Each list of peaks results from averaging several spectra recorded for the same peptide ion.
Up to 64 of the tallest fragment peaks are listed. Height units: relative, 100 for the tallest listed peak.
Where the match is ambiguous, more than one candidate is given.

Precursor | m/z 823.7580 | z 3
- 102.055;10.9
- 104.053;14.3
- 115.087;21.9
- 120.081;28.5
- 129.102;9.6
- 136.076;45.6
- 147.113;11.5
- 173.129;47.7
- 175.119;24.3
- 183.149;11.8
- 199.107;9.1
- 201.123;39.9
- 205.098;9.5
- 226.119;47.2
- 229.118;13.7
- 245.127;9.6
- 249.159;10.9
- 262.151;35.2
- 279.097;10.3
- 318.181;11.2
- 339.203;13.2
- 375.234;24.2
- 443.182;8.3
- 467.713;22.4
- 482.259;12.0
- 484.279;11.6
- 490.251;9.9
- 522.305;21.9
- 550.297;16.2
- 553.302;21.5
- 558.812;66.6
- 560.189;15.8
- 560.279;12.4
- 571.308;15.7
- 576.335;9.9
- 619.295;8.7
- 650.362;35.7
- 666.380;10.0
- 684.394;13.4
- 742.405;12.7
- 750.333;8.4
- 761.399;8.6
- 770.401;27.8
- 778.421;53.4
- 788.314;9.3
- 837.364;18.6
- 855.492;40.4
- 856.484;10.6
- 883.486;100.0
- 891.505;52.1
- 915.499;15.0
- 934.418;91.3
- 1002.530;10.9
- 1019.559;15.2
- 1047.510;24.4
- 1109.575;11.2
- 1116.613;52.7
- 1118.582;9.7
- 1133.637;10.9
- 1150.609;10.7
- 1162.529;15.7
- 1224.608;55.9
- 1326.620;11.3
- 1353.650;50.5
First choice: C[Pyro-carbamidomethyl]LFRPILPEDEPQLQQFISR (confidence 0.99)
PTMs: cyclised carbamidomethylation on C1
Intensity explained: 62%
Bonds covered: 13 of 19
Protein: Peptidyl-lysine N-acetyltransferase PatZ (patZ, P76594)
Location: 726-745
Organism: Escherichia coli
Residues the ladder does not order: C1-I6, P8-E9
Fragment matches: 102.055 [E immonium] | 120.081 [F immonium] | 173.129 [int(IS-CO)] | 175.119 [y1] | 201.123 [int(IS)] | 226.119 [int(PQ)] | 245.127 [y2-NH3] | 262.151 [y2] | 339.203 [int(PQL)] | 375.234 [y3] | 482.259 [b8-NH3++] | 522.305 [y4] | 550.297 [y9-NH3++] | 558.812 [y9++] | 650.362 [y5] | 742.405 [a6] | 761.399 [y6-NH3] | 770.401 [b6] | 778.421 [y6] | 855.492 [a7] | 856.484 [a7 iso1] | 883.486 [b7] | 891.505 [y7] | 1002.530 [y8-NH3] | 1019.559 [y8] | 1109.575 [b9] | 1116.613 [y9] | 1224.608 [b10] | 1353.650 [b11]

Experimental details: Species: Escherichia coli. Peptide fragmentation: HCD.